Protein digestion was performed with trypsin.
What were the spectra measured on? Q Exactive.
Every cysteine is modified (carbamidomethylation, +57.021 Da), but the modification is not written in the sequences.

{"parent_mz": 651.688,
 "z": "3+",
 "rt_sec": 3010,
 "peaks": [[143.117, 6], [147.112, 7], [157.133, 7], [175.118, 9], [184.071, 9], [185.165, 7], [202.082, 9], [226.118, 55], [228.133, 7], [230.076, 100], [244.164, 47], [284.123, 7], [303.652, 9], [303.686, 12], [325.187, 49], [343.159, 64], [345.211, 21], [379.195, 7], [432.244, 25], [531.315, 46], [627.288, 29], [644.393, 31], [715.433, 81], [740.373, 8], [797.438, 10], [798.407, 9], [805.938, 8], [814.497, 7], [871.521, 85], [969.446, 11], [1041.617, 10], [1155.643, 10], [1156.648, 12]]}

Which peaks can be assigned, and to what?
y1 +K: 147.112
y2 +P: 244.164
y3 +T: 345.211
y4 +S: 432.244
y5 +V: 531.315
y6 +I: 644.393
y7 +A: 715.433
y8 +V: 814.497
y9 +G: 871.521
y11 +GL: 1041.617
y16(2+): 805.938
b2 +ND: 230.076
b3 +I: 343.159
b9: 969.446
y16-17(2+): 797.438
a2: 202.082
internal PQ: 226.118
internal QV: 228.133
internal PQV: 325.187
internal PQVMNG: 627.288

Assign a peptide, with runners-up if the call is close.
NDIPQVMNGLGVAIVSTPK, probability 0.99

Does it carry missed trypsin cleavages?
No missed sites.